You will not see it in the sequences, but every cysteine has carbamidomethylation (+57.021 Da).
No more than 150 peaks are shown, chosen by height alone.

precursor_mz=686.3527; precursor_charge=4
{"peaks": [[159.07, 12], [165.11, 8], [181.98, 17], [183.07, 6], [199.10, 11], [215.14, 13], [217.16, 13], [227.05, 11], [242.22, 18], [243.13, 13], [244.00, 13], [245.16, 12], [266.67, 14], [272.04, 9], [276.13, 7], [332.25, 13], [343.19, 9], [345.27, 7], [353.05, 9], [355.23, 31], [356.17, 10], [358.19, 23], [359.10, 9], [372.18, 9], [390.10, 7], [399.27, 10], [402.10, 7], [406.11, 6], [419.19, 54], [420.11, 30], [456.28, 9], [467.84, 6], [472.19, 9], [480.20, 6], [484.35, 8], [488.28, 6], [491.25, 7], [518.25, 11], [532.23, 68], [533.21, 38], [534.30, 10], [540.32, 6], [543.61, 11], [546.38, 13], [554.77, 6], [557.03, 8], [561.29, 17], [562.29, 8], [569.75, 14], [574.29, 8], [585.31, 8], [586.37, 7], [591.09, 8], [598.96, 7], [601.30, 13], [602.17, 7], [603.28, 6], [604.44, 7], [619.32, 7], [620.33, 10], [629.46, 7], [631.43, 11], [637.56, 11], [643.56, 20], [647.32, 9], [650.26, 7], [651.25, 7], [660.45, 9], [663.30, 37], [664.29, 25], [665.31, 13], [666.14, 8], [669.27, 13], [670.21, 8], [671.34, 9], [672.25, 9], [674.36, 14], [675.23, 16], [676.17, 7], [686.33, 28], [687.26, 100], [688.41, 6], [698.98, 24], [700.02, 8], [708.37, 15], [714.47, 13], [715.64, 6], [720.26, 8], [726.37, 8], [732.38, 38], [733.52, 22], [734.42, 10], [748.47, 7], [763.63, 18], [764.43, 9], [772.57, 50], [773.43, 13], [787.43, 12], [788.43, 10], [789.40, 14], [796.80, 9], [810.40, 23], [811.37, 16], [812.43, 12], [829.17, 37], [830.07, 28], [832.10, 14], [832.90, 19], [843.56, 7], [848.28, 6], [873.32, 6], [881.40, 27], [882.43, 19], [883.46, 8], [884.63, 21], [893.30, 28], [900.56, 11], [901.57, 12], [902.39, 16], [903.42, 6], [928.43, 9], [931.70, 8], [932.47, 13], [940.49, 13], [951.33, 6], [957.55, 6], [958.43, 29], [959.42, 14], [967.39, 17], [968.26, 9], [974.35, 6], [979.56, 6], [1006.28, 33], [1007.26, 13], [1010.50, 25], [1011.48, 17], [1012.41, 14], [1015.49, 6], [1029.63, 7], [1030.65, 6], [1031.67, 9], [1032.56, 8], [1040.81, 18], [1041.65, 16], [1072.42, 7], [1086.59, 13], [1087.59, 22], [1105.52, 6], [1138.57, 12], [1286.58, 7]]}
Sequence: IKIEFTPEQIEEFKEAFMLFD[Dehydrated]R
Posterior probability: 90%
PTMs: dehydration on D21
Calculated mass: 2741.3775 Da
Share of listed intensity explained: 31%
Bond coverage: 17 of 21
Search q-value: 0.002
Annotated peaks: b2 242.22, y2 272.04, b3 355.23, b3 isotope 356.17, y3-NH3 402.10, y3 419.19, b4 484.35, y4 532.23, b5 631.43, y5 663.30, b6 732.38, b6 isotope 733.52, y12++ 772.57, y6 810.40, y13++ 829.17, y7 881.40, y7 isotope 882.43, y14++ 893.30, b15++ 931.70, b8-H2O 940.49, y15++ 957.55, b8 958.43, b8 isotope 959.42, y16++ 1006.28, y8 1010.50, y8 isotope 1011.48, b9 1086.59, y9 1138.57

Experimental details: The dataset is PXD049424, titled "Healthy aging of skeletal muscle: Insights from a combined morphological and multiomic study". The sample was sourced from Homo sapiens. Cryosections lysed in SDS buffer with sonication, reduced (TCEP), alkylated (IAA), S-Trap trypsin digestion; nano-LC C18 120 min gradient, DIA acquisition on Orbitrap with iRT standards; MaxQuant library-based LFQ. Experimental condition: material: skeletal muscle biopsy; clinical group: healthy (no neuromuscular disorder); extract: whole tissue protein lysate, tryptic digest. Digestion protease: trypsin. The instrument in this experiment was Orbitrap Fusion Lumos; ions were fragmented by HCD. MS2 resolution: low (0.5 m/z tolerance).